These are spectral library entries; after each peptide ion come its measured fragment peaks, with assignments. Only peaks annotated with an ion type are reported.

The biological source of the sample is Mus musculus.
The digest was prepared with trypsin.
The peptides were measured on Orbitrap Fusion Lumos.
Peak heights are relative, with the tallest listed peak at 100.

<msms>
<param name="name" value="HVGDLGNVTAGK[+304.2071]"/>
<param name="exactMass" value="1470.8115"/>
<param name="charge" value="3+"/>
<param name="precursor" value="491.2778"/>
<mz>110.071 145.097 155.081 172.071 173.092 173.128 183.112 186.123 201.123 209.139 214.118 226.163 237.134 272.124 276.145 285.155 294.156 305.214 347.168 391.172 409.183 451.319 494.271 504.256 508.341 522.266 551.293 561.277 579.288 579.378 662.415 665.336 675.320 676.305 680.425 693.330 764.404 775.370 792.399 875.435 876.419 893.445</mz>
<intensity>28 14 1 6 6 2 4 1 3 30 1 2 28 3 4 2 2 13 2 4 32 32 9 2 100 29 6 4 41 53 2 13 6 8 23 95 9 2 13 8 1 1</intensity>
<label>"H immonium" "internal-TA-28" "internal-TA-18" "internal-GN" "internal-TA" "internal-VT-28" "internal-VT-18" "internal-NV-28" "internal-VT" "a2" "internal-NV" "y1^2" "b2" "internal-VGD" "b3-18" "internal-LGN" "b3" "tag ion" "b7^2" "b4-18" "b4" "y1" "a5" "b5-18" "y2" "b5" "a6" "b6-18" "b6" "y3" "y4-18" "a7" "b7-18" "b7-17" "y4" "b7" "a8" "b8-17" "b8" "b9-18" "b9-17" "b9"</label>
</msms>
Estimated probability: 0.99